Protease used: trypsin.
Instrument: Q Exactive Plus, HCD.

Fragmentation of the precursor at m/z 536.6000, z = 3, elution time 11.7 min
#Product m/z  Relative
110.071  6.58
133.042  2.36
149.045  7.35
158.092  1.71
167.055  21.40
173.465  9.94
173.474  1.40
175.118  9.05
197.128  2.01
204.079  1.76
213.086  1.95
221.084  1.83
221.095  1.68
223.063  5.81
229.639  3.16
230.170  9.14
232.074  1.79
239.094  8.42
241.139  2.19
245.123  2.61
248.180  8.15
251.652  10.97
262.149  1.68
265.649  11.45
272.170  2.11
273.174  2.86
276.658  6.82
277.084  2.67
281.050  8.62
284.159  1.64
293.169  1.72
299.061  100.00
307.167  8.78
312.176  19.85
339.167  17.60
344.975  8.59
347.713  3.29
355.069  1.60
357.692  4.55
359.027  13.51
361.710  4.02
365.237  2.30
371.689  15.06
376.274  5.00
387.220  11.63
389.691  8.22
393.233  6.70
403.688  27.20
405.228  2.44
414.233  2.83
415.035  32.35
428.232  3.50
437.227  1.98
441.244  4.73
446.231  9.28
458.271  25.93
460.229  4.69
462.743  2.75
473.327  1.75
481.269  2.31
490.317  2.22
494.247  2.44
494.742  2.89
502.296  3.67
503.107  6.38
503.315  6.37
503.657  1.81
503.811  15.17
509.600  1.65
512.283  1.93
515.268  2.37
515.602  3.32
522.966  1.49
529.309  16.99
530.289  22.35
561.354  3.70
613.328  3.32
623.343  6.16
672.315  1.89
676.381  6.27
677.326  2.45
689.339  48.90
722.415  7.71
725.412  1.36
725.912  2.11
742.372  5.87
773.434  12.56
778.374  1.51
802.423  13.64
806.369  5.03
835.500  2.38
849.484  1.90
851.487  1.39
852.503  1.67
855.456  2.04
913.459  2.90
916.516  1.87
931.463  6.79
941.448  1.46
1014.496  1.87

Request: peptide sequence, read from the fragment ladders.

Given a precursor m/z of 536.6000 and a charge of 3+, the neutral mass equals 1606.778 Da.

y series, C-terminal residue first, counted from water plus a proton (19.018):
y1 175.118: +156.100 = R
y2 262.149: +87.031 = S
y4 458.271: +196.122 = a gap consistent with P + V
y5 529.309: +71.038 = A
y6 689.339: +160.030 = C(+57.02)
y7 802.423: +113.084 = L/I
y8 931.463: +129.040 = E
Difference between MH+ and the last y ion: 676.32 = a stretch that the mass alone does not identify

Starting from a proton (1.007), the b series reads from the N-terminus:
b1 393.233: +392.226 = Y with the terminal +229.16
b2 530.289: +137.056 = H
b3 677.326: +147.037 = M(+15.99)
b4 806.369: +129.043 = E

Combined: (tmt)-YHM(ox)ELC(cam)A[196.122]SR. These steps give only the mass of each gap. L is written for L/I.

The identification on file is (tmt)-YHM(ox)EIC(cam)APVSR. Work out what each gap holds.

PV weighs 196.121, for the gap of 196.122.
Whole peptide: calculated 1606.780 Da, measured 1606.778.

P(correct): 99%
Ion assignments: 110.071: imm(H) | 133.042: imm(C(cam)) | 158.092: y1-NH3 | 175.118: y1 | 229.639: y4^2+ | 230.170: tag ion | 245.123: y2-NH3 | 262.149: y2 | 265.649: b2^2+ | 284.159: int PVS | 339.167: b3^2+ | 365.237: a1 | 393.233: b1 | 403.688: b4^2+ | 441.244: y4-NH3 | 458.271: y4 | 460.229: b5^2+ | 502.296: a2 | 512.283: b2-H2O | 515.268: p-CH4SO^3+ | 515.602: p-CH4SO^3+ iso1 | 529.309: y5 | 530.289: b2 | 613.328: b3-CH4SO | 672.315: y6-NH3 | 677.326: b3 | 689.339: y6 | 742.372: b4-CH4SO | 778.374: a4 | 802.423: y7 | 806.369: b4 | 855.456: b5-CH4SO | 913.459: y8-H2O | 931.463: y8 | 1014.496: y9-CH4SO